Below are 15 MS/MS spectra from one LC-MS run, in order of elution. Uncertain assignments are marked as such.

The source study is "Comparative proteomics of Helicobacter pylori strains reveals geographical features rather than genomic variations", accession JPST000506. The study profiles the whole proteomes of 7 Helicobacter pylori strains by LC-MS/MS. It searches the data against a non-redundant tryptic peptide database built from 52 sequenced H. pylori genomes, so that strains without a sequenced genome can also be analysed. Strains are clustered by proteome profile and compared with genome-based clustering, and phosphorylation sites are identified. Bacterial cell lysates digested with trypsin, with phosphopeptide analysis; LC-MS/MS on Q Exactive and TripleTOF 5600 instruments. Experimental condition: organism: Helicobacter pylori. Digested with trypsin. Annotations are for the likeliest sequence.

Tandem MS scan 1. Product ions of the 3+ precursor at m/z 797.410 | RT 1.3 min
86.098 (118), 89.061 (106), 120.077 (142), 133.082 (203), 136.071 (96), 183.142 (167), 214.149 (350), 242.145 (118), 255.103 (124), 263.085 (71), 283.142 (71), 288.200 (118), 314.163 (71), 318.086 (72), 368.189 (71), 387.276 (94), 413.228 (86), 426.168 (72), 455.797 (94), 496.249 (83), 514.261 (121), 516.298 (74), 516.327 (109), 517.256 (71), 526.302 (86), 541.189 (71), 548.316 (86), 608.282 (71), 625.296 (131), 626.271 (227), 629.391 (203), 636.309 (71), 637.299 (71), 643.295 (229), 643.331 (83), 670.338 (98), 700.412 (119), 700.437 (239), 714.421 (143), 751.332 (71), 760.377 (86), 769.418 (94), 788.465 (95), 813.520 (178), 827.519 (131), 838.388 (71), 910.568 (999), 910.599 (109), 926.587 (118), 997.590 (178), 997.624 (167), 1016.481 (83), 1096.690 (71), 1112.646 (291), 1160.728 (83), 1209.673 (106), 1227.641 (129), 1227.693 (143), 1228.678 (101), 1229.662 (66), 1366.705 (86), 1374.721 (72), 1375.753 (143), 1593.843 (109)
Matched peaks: y2 = 288.200, y3 = 387.276, y4 = 516.327, y5 = 629.391, y6 = 700.437, y7 = 813.520, y8 = 910.568, y8(2+) = 455.797, y9 = 997.590, y10 = 1112.646, y11 = 1227.641, y12 = 1374.721, y13(2+) = 769.418, b2 = 242.145, b4 = 413.228, b5 = 514.261, b6 = 643.295, b9 = 1016.481, y10-NH3(2+) = 548.316, y11-H2O = 1209.673, y13-H2O(2+) = 760.377, b5-H2O = 496.249, b6-H2O = 625.296, b6-NH3 = 626.271, a2 = 214.149, YFD internal = 426.168, YFDD internal = 541.189, PIYFD internal = 636.309, PIYFDD internal = 751.332, immonium L/I = 86.098
Interpretation: [Carbamidomethyl]-ALNGTEPIYFDDSPLALEVIR [70%]

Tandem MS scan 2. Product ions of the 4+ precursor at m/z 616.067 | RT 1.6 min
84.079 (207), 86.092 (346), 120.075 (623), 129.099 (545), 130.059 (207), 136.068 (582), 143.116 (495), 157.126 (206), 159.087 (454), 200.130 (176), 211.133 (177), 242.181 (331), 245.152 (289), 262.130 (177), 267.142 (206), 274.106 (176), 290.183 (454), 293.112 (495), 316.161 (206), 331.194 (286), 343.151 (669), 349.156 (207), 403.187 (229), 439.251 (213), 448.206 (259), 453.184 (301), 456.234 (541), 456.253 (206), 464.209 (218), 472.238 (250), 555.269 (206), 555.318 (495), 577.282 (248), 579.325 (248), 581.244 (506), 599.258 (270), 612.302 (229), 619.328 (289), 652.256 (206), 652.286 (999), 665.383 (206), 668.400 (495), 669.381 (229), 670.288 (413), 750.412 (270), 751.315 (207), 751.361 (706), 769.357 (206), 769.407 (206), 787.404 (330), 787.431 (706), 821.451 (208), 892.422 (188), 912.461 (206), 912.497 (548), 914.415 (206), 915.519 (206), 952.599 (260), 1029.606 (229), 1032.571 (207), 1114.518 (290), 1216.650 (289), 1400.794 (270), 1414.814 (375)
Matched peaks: y2 = 262.130, y4 = 464.209, y5 = 577.282, y7 = 787.431, y8 = 915.519, y11 = 1216.650, y12(2+) = 665.383, y13 = 1400.794, b4 = 599.258, b5 = 670.288, b6 = 769.357, y1-H2O = 129.099, y7-H2O = 769.407, b3-H2O = 453.184, b4-H2O = 581.244, b5-H2O = 652.286, b6-H2O = 751.361, b7-H2O = 914.415, b9-H2O = 1114.518, PLLD internal = 439.251, immonium K-NH3 = 84.079
Interpretation: EFH[Carbamidomethyl]QAVYEAITSLKPLLDSDK [40%]; or [Carbamidomethyl]-EFHQAVYEAITSLKPLLDSDK [25%]; or E[Carbamidomethyl]FHQAVYEAITSLKPLLDSDK [10%]

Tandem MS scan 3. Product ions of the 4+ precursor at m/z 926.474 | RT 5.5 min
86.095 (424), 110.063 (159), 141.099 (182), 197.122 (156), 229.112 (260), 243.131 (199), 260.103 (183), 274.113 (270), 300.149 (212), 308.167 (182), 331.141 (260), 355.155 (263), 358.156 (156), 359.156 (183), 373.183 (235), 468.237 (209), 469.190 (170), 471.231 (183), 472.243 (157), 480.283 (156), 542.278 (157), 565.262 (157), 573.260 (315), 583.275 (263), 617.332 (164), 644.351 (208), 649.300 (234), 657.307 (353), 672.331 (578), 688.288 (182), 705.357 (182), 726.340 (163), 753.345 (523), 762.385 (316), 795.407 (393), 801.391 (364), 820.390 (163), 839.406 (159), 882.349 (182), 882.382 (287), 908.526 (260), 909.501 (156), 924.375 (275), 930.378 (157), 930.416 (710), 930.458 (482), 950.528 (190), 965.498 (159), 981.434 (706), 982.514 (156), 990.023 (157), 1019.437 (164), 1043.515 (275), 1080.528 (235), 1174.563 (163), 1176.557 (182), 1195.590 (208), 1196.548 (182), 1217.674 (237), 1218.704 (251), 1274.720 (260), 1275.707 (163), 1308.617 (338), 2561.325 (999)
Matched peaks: y7 = 950.528, y10 = 1217.674, y16(2+) = 990.023, y22 = 2561.325, b2 = 274.113, b3 = 373.183, b5 = 573.260, b6 = 672.331, b7 = 801.391, b8 = 930.416, b9 = 1043.515, a6 = 644.351, C[Carbamidomethyl]VA internal = 331.141, EVE internal = 358.156, QHIY internal = 542.278, PAGELD internal = 583.275, PDEIH[Carbamidomethyl] internal = 649.300, PDEIH[Carbamidomethyl]L internal = 762.385, immonium L/I = 86.095
Interpretation: IC[Carbamidomethyl]VAEVEEIVPAGELDPDEIH[Carbamidomethyl]LPGIYVQHIYK [20%]; or IC[Carbamidomethyl]VAEVEEIVPAGELDPDEIHLPGIYVQH[Carbamidomethyl]IYK [5%]

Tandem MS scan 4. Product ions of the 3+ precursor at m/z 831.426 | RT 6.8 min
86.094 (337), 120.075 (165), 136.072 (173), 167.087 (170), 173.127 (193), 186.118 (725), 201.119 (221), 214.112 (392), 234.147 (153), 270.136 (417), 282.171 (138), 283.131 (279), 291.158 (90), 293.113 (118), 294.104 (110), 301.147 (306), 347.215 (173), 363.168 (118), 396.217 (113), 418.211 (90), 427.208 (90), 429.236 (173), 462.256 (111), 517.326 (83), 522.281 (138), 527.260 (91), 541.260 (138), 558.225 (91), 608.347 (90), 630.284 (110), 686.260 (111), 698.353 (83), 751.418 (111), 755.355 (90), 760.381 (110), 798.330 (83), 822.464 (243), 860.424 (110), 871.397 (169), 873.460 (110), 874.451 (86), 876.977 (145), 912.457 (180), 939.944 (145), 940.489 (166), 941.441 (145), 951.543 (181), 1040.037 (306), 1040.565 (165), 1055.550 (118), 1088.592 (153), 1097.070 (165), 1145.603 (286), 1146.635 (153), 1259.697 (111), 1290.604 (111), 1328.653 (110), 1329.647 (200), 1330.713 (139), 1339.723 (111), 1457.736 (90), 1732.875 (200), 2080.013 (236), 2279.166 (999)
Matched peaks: y2 = 234.147, y3 = 347.215, y6 = 751.418, y7 = 822.464, y8 = 951.543, y9 = 1145.603, y15(2+) = 939.944, y17(2+) = 1040.037, y19 = 2279.166, y19(3+) = 760.381, b2 = 214.112, b3 = 301.147, b15(2+) = 871.397, y14-NH3 = 1732.875, b3-H2O = 283.131, b4-H2O = 396.217, b12-H2O = 1329.647, a2 = 186.118, SL-CO internal = 173.127, SL internal = 201.119, YE internal = 293.113, AYQ internal = 363.168, H[Carbamidomethyl]EAY internal = 558.225, immonium L/I = 86.094, immonium Y = 136.072
Interpretation: NVSLSIEQYEAIH[Carbamidomethyl]EAYQILSK [30%]

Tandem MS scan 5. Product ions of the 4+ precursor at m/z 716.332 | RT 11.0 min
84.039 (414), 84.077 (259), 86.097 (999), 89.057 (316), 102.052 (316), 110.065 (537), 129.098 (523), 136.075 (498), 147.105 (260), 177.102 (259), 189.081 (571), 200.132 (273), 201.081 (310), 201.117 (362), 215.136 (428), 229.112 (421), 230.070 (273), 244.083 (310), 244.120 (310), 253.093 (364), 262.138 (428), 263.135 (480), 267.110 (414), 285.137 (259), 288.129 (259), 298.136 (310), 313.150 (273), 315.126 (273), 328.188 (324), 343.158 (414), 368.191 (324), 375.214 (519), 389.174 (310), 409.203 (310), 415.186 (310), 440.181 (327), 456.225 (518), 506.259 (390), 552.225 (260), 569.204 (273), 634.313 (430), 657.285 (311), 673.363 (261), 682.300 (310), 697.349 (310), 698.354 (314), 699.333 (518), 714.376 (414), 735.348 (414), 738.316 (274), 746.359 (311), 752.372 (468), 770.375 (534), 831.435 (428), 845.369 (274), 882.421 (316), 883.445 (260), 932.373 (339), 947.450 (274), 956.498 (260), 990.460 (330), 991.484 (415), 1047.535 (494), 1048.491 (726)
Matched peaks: y2 = 262.138, y3 = 375.214, y4 = 506.259, y5 = 634.313, y8 = 990.460, y9 = 1047.535, y12(2+) = 746.359, b2 = 229.112, b3 = 343.158, b4 = 456.225, b6 = 699.333, b7 = 770.375, b8 = 883.445, y1-H2O = 129.098, y2-H2O = 244.120, b6-NH3 = 682.300, b7-H2O = 752.372, a2 = 201.117, N[Deamidated]QA internal = 315.126, immonium K-NH3 = 84.077, immonium L/I = 86.097, immonium E = 102.052
Interpretation: IDNLN[Deamidated]QALSEAEAC[Carbamidomethyl]HFGNLEQMIDK selected as M+1 [50%]; or IDNLNQ[Deamidated]ALSEAEAC[Carbamidomethyl]HFGNLEQMIDK selected as M+1 [30%]

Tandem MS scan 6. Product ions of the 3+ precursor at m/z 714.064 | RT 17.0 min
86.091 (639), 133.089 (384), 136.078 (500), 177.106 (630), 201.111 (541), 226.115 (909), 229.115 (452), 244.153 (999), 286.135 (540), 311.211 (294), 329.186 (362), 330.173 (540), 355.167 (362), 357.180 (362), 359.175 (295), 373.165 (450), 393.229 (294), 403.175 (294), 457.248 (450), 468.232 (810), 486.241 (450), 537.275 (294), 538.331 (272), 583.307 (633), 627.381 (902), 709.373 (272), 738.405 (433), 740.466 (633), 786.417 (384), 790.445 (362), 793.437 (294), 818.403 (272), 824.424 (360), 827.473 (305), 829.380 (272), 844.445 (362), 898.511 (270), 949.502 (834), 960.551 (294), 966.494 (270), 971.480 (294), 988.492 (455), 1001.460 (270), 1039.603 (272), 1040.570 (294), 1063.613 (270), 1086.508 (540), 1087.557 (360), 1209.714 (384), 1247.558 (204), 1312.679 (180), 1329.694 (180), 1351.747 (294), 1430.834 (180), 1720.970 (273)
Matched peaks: y7 = 627.381, y8 = 740.466, y11 = 1039.603, y13 = 1209.714, b2 = 286.135, b3 = 373.165, b4 = 486.241, b8 = 818.403, b10 = 988.492, b13 = 1329.694, b3-H2O = 355.167, b4-H2O = 468.232, DSIS internal = 403.175
Interpretation: [Carbamidomethyl]-IDSISTGSLGLDLALGIGGVPK [40%]

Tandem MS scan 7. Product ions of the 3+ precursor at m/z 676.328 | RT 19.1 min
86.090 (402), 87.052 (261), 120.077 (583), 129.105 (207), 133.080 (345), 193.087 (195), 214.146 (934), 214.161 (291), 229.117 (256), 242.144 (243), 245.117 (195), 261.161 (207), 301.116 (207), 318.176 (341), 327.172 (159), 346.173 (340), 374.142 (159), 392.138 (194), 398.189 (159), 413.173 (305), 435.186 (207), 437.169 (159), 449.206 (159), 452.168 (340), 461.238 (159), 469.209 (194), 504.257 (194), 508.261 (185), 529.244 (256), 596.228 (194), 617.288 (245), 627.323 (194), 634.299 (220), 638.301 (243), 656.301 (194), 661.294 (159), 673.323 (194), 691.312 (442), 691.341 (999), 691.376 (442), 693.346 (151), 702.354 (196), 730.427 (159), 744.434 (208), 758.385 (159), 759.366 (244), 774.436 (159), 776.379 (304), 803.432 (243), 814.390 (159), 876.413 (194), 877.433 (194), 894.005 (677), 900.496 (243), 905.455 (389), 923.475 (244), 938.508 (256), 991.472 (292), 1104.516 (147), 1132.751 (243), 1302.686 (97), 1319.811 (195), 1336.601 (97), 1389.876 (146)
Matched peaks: y3 = 261.161, y6 = 691.341, y6(2+) = 346.173, y8 = 876.413, y9 = 991.472, y10 = 1104.516, b7 = 776.379, b8 = 923.475, b12 = 1336.601, y1-H2O = 129.105, y6-H2O = 673.323, y11-H2O(2+) = 617.288, b7-H2O = 758.385, b8-H2O = 905.455, DNA internal = 301.116, GFI internal = 318.176, DFE internal = 392.138
Interpretation: LTIDFEGFIDNAPFE[Carbamidomethyl]GGK [20%]; or LTIDFEGFIDNAPFEGGK[Carbamidomethyl] [15%]

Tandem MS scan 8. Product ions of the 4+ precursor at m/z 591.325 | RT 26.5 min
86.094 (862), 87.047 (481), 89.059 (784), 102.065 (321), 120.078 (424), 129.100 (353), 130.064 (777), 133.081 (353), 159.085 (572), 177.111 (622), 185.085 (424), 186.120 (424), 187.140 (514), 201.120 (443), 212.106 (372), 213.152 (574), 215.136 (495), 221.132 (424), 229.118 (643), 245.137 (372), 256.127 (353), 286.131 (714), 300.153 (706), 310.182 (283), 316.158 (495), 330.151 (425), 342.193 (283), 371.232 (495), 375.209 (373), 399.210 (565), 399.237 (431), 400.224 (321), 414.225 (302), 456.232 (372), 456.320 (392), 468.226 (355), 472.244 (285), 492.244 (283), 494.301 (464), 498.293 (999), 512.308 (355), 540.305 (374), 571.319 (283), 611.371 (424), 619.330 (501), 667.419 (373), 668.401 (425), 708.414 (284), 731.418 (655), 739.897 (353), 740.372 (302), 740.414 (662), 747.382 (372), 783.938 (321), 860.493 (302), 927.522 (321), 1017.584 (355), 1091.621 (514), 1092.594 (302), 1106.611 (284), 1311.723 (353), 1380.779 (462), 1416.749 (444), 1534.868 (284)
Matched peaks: no ion series assigned
Interpretation: unassigned

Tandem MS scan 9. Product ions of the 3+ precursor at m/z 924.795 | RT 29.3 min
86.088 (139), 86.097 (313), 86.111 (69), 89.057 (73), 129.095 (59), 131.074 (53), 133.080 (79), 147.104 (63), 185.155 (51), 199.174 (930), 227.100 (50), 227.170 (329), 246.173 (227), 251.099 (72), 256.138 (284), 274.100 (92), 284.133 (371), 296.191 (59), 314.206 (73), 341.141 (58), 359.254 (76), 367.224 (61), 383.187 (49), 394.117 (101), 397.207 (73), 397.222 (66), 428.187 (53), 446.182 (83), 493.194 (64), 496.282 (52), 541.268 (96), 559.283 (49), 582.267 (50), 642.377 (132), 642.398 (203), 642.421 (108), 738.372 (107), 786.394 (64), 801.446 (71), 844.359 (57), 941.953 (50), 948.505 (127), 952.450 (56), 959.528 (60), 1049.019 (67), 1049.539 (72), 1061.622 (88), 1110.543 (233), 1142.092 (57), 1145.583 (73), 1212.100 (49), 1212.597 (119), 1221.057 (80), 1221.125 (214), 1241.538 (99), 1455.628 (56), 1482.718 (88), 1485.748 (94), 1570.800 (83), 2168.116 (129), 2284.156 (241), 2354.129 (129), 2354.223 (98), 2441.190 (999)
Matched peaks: y6 = 642.377, y21 = 2168.116, b23 = 2441.190, b23(2+) = 1221.057, y3-NH3 = 314.206, b17-H2O(2+) = 941.953, b23-H2O(2+) = 1212.100, b23-NH3(2+) = 1212.597, a2 = 251.099, PDLA internal = 397.207, immonium L/I = 86.097
Interpretation: YDVLIGAFHLGREDEKGGDGVPDLAK selected as M+1 [55%]; or VWVLRNVMQQMDDIEALSFVYSK selected as M+1 [5%]

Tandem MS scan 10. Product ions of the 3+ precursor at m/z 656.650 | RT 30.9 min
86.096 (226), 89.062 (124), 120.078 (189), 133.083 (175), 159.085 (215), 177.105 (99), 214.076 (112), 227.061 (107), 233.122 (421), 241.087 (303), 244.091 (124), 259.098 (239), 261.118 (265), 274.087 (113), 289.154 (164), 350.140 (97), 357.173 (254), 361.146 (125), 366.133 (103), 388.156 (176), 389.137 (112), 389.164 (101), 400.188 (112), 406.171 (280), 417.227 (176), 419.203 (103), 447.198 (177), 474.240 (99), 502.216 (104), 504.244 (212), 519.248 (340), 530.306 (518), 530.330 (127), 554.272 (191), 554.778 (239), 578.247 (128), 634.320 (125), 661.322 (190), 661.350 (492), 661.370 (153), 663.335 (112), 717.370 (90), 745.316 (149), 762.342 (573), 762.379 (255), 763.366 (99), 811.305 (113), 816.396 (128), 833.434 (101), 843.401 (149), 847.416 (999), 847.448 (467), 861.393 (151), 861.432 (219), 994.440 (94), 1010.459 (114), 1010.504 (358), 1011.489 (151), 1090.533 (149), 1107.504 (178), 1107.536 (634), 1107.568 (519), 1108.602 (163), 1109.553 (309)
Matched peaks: y2 = 289.154, y3 = 417.227, y4 = 530.306, y5 = 661.350, y6 = 847.416, y7 = 1010.504, y8 = 1107.536, y8(2+) = 554.272, y10(2+) = 661.322, b2 = 259.098, b3 = 406.171, b4 = 519.248, b6 = 762.342, b7 = 861.393, y3-NH3 = 400.188, y8-NH3 = 1090.533, b2-H2O = 241.087, b3-H2O = 388.156, b3-NH3 = 389.137, b4-NH3 = 502.216, b6-NH3 = 745.316, b7-H2O = 843.401, QD internal = 244.091, PY internal = 261.118, LQD internal = 357.173, PYW internal = 447.198, FLQD internal = 504.244, PYWM internal = 578.247, immonium L/I = 86.096, immonium F = 120.078, b3-H2O M+1 = 389.164, y8(2+) M+1 = 554.778
Interpretation: [Carbamidomethyl]-NSFLQDVPYWMLQNR [55%]

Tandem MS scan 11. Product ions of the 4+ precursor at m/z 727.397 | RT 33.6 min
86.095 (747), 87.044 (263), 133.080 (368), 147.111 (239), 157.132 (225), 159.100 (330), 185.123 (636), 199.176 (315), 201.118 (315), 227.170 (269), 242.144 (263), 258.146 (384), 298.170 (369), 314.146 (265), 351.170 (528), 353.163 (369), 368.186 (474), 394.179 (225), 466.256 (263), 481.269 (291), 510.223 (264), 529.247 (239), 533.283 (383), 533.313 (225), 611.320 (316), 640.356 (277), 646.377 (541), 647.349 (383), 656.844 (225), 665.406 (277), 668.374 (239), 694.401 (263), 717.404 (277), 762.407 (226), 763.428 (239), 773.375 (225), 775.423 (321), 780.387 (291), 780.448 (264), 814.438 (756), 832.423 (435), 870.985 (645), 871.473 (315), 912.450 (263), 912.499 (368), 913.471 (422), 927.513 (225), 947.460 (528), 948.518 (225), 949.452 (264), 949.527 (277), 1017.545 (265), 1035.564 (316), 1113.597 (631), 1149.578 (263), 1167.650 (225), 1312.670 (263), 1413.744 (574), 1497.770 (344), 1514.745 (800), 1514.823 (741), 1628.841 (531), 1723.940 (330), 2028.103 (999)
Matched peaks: y1 = 147.111, y4 = 533.283, y5 = 646.377, y6 = 775.423, y7 = 912.499, y11 = 1312.670, y11(2+) = 656.844, y12 = 1413.744, y13 = 1514.745, y14(2+) = 814.438, y15(2+) = 870.985, y16(2+) = 927.513, y18 = 2028.103, b2 = 185.123, b8 = 780.448, b17 = 1723.940, y2-H2O = 258.146, y13-NH3 = 1497.770, b8-H2O = 762.407, b8-NH3 = 763.428, b10-H2O = 948.518, b10-NH3 = 949.527, b11-H2O = 1035.564, b12-NH3 = 1149.578, a2 = 157.132, immonium L/I = 86.095, y15(2+) M+1 = 871.473
Interpretation: IALQN[Ammonia-loss]AVSVSSLLLTTEATVHEIKEEK [55%]; or IALQ[Ammonia-loss]NAVSVSSLLLTTEATVHEIKEEK [20%]

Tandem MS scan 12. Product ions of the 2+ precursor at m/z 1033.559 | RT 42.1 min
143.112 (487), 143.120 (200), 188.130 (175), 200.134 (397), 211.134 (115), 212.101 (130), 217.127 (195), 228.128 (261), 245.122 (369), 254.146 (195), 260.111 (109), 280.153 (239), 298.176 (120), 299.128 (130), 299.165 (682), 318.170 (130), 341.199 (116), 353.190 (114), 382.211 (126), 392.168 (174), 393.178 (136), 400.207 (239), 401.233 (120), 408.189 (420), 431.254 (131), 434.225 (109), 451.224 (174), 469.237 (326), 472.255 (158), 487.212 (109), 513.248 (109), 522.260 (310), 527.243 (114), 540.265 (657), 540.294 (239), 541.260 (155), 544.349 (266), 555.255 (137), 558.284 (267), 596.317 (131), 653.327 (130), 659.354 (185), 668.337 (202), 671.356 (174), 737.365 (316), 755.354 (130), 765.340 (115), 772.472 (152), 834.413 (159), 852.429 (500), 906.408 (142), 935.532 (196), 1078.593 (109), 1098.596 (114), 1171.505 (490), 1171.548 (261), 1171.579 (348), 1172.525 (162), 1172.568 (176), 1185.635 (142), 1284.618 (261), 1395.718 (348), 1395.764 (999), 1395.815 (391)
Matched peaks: y3 = 318.170, y4 = 431.254, y5 = 544.349, y6 = 659.354, y7 = 772.472, y8 = 935.532, y9 = 1098.596, y10 = 1185.635, y12 = 1395.764, b2 = 299.165, b3 = 400.207, b5 = 558.284, b6 = 671.356, b3-H2O = 382.211, b4-H2O = 469.237, b5-H2O = 540.265, b5-NH3 = 541.260, a1 = 143.120, PLS internal = 298.176, LSYY internal = 527.243
Interpretation: [Carbamidomethyl]-LQTSAIPLSYYLDILGNK [75%]

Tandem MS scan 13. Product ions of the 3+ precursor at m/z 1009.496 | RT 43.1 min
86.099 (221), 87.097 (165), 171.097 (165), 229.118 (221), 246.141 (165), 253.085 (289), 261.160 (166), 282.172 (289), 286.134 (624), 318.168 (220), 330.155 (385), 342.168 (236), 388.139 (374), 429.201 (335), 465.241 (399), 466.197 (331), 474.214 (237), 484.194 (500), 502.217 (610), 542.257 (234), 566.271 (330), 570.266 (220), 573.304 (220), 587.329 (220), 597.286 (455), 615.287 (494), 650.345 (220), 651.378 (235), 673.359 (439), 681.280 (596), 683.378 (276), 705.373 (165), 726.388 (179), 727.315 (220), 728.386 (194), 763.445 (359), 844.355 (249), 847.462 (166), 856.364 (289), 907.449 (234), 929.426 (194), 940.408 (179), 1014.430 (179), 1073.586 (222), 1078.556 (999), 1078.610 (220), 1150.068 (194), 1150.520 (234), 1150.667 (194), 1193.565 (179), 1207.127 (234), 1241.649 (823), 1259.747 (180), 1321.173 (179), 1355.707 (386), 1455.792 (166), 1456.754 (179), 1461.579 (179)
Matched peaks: y3 = 261.160, y4 = 318.168, y5 = 465.241, y6 = 650.345, y7 = 763.445, y10 = 1078.556, y11 = 1241.649, y13 = 1455.792, y20(2+) = 1150.068, b3 = 286.134, b5 = 502.217, b6 = 615.287, b7 = 728.386, b5-H2O = 484.194, b6-H2O = 597.286, a5 = 474.214, AEVE internal = 429.201, immonium L/I = 86.099
Interpretation: LGDTDLIAEVEHDYTIYGEELK[Carbamidomethyl]FGGGK [40%]

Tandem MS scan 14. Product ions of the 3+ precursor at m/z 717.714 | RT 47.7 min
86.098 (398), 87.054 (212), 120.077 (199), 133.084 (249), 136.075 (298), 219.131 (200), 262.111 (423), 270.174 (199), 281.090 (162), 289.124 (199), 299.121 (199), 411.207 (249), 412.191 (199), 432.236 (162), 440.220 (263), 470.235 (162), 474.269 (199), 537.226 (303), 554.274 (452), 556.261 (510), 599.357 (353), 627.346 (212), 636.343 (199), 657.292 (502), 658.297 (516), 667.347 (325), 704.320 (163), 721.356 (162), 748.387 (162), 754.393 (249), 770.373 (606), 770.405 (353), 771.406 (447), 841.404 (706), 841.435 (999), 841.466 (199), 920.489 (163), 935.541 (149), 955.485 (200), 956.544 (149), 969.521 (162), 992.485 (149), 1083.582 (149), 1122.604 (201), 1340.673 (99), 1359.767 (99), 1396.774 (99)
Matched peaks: y4 = 556.261, y5 = 657.292, y6 = 770.373, y7 = 841.435, y13(2+) = 754.393, b3 = 270.174, b9 = 969.521, b10 = 1083.582, y2-NH3 = 289.124, y7-H2O(2+) = 412.191, b6-NH3 = 627.346, VFNL internal = 474.269, immonium L/I = 86.098, immonium N = 87.054, immonium F = 120.077, immonium Y = 136.075
Interpretation: VAVFNLPN[Deamidated]LNNLAITSYMR [45%]; or VAVFNLPNLN[Deamidated]NLAITSYMR [15%]; or VAVFN[Deamidated]LPNLNNLAITSYMR [10%]; or VAVFNLPNLNN[Deamidated]LAITSYMR [5%]

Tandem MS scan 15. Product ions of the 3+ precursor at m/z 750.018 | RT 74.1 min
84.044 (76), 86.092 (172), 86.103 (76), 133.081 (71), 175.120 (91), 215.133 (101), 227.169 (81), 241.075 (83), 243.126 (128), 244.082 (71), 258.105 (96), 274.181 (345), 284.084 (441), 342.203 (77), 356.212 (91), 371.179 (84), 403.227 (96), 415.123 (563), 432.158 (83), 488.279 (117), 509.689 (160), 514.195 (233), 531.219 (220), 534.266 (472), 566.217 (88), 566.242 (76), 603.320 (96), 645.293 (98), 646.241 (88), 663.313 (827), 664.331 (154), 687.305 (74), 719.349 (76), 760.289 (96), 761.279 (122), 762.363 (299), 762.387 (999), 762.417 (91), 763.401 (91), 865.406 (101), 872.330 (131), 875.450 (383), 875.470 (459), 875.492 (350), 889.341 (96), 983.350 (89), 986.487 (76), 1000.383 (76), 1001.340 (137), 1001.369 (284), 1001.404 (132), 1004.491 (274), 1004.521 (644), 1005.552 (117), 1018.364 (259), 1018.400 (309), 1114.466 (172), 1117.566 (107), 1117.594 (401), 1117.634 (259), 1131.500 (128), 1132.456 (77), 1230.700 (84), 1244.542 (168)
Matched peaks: y1 = 175.120, y2 = 274.181, y3 = 403.227, y4 = 534.266, y5 = 663.313, y6 = 762.387, y7 = 875.470, y8 = 1004.521, y9 = 1117.594, y10 = 1230.700, b3 = 432.158, b4 = 531.219, b5 = 646.241, b6 = 761.279, b7 = 889.341, b8 = 1018.364, b9 = 1131.500, b10 = 1244.542, y5-H2O = 645.293, y8-H2O = 986.487, b2-NH3 = 284.084, b3-NH3 = 415.123, b4-NH3 = 514.195, b7-NH3 = 872.330, b8-H2O = 1000.383, b8-NH3 = 1001.340, b9-NH3 = 1114.466, QE internal = 258.105, ELV internal = 342.203, immonium E-H2O = 84.044, y6 M+1 = 763.401
Interpretation: QD[Carbamidomethyl]MVDDQELLELVEMEVR [35%]; or QDM[Carbamidomethyl]VDDQELLELVEMEVR [30%]